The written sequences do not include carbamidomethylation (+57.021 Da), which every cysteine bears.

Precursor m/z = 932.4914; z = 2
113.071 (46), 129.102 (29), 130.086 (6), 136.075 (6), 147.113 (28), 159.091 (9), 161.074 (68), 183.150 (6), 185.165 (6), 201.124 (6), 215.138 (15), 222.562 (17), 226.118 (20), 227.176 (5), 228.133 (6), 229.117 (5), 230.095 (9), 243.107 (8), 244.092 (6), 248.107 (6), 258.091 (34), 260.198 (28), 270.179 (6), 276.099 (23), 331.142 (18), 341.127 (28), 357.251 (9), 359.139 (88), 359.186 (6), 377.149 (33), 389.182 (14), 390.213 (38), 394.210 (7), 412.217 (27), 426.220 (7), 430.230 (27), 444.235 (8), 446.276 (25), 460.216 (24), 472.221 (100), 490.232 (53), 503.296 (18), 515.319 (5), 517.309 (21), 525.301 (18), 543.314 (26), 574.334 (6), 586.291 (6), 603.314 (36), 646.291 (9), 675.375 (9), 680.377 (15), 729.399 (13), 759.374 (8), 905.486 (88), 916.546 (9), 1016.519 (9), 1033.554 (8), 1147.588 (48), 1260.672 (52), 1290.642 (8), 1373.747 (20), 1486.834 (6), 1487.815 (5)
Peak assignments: y1-H2O = 129.102; y1-NH3 = 130.086; immonium Y = 136.075; y1 = 147.113; immonium W = 159.091; y2 = 260.198; int(PQY) = 389.182; y3 = 446.276; int(PQYA) = 460.216; y4 = 517.309; b5-H2O = 586.291; y5 = 680.377; y7 = 905.486; y8-NH3 = 1016.519; y8 = 1033.554; y9 = 1147.588; y10 = 1260.672; y11 = 1373.747; y12 = 1486.834
Top candidate: [Acetyl]-M[Oxidation]STLLINQPQYAWLK (99%)
Mods: acetylation on the N-terminus and oxidation on M1; Precursor mass error: +4.4 ppm; Share of listed intensity explained: 33%; Source protein: Alpha-aminoadipic semialdehyde dehydrogenase (ALDH7A1, P49419); Measured neutral mass: 1862.968 Da

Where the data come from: The sample was prepared from Homo sapiens. Sample details: material: liver tissue; method: LC-MS/MS, Q Exactive HF. Fragmentation was done with HCD.